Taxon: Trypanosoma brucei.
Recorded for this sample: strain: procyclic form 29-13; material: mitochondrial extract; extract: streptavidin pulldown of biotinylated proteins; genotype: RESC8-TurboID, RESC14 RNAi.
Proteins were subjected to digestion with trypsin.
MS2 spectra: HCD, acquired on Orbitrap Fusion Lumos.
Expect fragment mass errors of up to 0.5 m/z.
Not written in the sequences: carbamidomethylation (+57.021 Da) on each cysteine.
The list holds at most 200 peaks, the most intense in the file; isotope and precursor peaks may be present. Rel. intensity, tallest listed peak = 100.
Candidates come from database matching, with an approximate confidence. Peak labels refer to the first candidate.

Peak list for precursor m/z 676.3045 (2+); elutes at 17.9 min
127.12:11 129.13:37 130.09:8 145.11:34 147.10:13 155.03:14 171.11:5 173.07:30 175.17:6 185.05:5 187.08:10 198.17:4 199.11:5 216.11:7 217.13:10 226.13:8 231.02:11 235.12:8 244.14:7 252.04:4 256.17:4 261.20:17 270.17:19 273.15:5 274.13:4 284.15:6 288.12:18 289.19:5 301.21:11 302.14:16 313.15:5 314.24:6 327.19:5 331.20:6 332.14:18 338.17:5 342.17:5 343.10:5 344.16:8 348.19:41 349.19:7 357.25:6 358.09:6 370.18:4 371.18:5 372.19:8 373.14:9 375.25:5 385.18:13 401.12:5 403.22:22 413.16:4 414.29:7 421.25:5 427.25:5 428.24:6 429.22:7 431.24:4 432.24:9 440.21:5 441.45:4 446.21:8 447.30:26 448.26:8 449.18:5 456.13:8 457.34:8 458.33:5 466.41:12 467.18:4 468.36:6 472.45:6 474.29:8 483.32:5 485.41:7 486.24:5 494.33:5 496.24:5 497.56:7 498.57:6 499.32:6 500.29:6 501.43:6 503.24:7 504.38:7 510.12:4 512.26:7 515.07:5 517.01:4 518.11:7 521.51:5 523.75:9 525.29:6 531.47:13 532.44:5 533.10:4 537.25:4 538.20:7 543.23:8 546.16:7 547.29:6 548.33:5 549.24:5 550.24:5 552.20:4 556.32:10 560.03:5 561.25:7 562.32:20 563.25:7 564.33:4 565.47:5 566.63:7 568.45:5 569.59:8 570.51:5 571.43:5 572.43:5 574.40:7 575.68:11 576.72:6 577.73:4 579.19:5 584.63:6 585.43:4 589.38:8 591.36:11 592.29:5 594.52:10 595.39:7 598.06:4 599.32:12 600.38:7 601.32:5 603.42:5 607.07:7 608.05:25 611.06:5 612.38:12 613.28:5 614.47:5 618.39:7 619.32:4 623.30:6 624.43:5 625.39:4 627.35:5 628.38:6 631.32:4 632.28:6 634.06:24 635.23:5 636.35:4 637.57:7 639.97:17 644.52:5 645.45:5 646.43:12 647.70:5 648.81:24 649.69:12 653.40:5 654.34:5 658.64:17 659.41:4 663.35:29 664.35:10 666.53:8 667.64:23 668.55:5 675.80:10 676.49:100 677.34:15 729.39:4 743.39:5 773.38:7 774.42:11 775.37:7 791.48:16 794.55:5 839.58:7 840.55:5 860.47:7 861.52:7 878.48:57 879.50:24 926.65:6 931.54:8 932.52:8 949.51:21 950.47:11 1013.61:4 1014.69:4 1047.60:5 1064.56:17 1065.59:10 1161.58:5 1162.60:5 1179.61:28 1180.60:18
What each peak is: [(147.10, "y1 +K"), (261.20, "y2 +N"), (348.19, "y3 +S"), (447.30, "y4 +V"), (562.32, "y5 +D"), (663.35, "y6 +T"), (332.14, "y6(2+)"), (791.48, "y7 +Q"), (878.48, "y8 +S"), (949.51, "y9 +A"), (1064.56, "y10 +D"), (1179.61, "y11 +D"), (173.07, "b2 +AT"), (288.12, "b3 +D"), (403.22, "b4 +D"), (474.29, "b5 +A"), (561.25, "b6 +S"), (129.13, "y1-H2O"), (270.17, "b3-H2O"), (385.18, "b4-H2O"), (543.23, "b6-H2O"), (145.11, "a2"), (446.21, "a5"), (667.64, "precursor-H2O(2+)"), (448.26, "y4 13C"), (563.25, "y5 13C"), (664.35, "y6 13C"), (879.50, "y8 13C"), (950.47, "y9 13C"), (1065.59, "y10 13C"), (1180.60, "y11 13C")]
Likeliest peptide: ATDDASQTDVSNK [confident, 99%]
Chemical formula: C52H86N16O26; Theoretical neutral mass: 1350.5899 Da; Precursor mass error: +3.3 ppm; Explained intensity: 33%; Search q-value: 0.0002; Protein match: very-long-chain (3R)-3-hydroxyacyl-CoA dehydratase (Tb10.406.0290, Q389R7); Protein positions: 250-262; Protein's organism: Trypanosoma brucei; Measured neutral mass: 1350.594 Da; Residues the ladder does not order: A1-T2